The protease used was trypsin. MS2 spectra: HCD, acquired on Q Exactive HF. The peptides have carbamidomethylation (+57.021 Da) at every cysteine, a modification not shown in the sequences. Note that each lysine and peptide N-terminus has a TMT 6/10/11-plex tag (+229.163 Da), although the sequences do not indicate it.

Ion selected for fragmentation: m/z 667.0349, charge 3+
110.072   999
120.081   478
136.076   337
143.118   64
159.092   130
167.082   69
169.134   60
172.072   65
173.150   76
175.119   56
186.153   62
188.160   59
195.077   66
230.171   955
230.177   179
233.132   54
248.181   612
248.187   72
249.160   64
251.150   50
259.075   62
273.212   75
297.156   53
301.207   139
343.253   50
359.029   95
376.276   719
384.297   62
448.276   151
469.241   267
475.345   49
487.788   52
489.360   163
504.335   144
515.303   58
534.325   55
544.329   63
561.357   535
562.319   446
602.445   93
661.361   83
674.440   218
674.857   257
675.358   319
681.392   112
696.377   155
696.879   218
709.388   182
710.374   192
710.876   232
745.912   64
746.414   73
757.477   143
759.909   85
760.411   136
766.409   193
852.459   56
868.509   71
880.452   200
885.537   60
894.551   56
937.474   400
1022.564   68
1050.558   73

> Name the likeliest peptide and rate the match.
AFNFGNGLQM(ox)LGQK (99%)

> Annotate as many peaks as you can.
120.081 -> immonium F | 230.171 -> tag ion | 273.212 -> a1 | 301.207 -> b1 | 376.276 -> y1 | 448.276 -> b2 | 504.335 -> y2 | 534.325 -> a3 | 544.329 -> y3-NH3 | 561.357 -> y3 | 562.319 -> b3 | 661.361 -> prec-NH3+++ | 674.440 -> y4 | 681.392 -> a4 | 709.388 -> b4 | 710.876 -> y11-NH3++ | 757.477 -> y5-CH4SO | 766.409 -> b5 | 852.459 -> a6 | 880.452 -> b6 | 885.537 -> y6-CH4SO | 937.474 -> b7 | 1022.564 -> a8 | 1050.558 -> b8

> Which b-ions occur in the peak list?
b1, b2, b3, b4, b5, b6, b7 and b8.

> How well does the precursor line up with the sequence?
Expected m/z 667.0327; deviation +3.3 ppm.

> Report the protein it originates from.
Fatty acid CoA ligase Acsl3 (ACSL3, O95573), residues 144 to 157.